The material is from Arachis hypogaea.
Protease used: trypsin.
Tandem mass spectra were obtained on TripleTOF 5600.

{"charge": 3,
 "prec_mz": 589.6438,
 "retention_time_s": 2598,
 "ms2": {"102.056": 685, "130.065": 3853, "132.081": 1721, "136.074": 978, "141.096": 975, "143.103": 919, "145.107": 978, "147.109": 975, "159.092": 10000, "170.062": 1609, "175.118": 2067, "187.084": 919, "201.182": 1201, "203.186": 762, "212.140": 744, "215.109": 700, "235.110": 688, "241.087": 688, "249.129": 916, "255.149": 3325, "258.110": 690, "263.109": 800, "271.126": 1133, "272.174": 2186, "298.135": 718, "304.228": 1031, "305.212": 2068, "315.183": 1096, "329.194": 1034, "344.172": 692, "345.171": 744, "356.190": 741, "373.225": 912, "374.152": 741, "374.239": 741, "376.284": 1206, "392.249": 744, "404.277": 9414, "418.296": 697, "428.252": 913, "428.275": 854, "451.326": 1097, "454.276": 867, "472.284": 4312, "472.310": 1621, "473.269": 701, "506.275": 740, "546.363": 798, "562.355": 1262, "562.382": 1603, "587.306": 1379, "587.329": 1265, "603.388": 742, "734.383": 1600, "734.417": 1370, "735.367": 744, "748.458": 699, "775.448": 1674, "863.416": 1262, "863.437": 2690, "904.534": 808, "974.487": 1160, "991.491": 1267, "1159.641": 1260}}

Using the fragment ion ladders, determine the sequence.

Charge 3+ and m/z 589.6438 put the neutral mass of the precursor at 1765.910 Da.

y series, read from the C-terminus, starting from water plus a proton (19.018):
y1 175.118: +156.100 = R
y2 272.174: +97.056 = P
y3 373.225: +101.051 = T
y4 472.284: +99.059 = V
y5 587.306: +115.022 = D
y6 734.383: +147.077 = F
y7 863.416: +129.033 = E
y8 991.491: +128.075 = Q
MH+ - last y ion: 775.43 = residues not identified by this step

So far the sequence reads [775.43 Da]QEFDVTPR, with masses in place of the unread parts.

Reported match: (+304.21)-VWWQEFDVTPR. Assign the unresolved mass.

(+304.21)-VWW weighs 775.432, for the gap of 775.43.
Its calculated mass is 1765.909 Da, and the precursor gives 1765.910.

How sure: 0.99
Peak labels: 159.092 immonium W; 175.118 y_1; 255.149 y_2-NH3; 272.174 y_2; 305.212 cleaved tag; 356.190 y_3-NH3; 373.225 y_3; 376.284 a_1; 404.277 b_1; 454.276 y_4-H2O; 472.284 y_4; 562.355 a_2; 587.306 y_5; 734.383 y_6; 748.458 a_3; 863.416 y_7; 991.491 y_8